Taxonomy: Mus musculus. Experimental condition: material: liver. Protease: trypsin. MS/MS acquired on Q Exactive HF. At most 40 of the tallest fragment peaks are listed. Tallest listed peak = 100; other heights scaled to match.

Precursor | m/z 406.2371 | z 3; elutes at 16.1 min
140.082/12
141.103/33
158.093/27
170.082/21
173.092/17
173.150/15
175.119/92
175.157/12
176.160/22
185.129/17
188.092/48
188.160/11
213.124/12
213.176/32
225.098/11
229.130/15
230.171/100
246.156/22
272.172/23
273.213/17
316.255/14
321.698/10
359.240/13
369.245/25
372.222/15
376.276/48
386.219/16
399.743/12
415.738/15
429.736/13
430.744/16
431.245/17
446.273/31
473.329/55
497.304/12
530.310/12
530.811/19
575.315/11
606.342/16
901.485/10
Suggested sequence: (tmt)-RQQESLAR 0.99
Molecular formula: C47[13C]4H90N17[15N]O16 | Error: +0.7 ppm | Share of listed intensity explained: 39% | Cleavages seen: 5 of 7 | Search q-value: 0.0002 | Taxon: Mus musculus | Order not shown by the fragments: R1-Q3
Annotation:
- 230.171: intact tag
- 175.119: y1+
- 446.273: y4+
- 158.093: y1-NH3+
- 246.156: y2+
- 386.219: b4++
- 229.130: y2-NH3+
- 429.736: b5++
- 359.240: y3+
- 497.304: b2-NH3+
- 575.315: y5+
- 321.698: b3++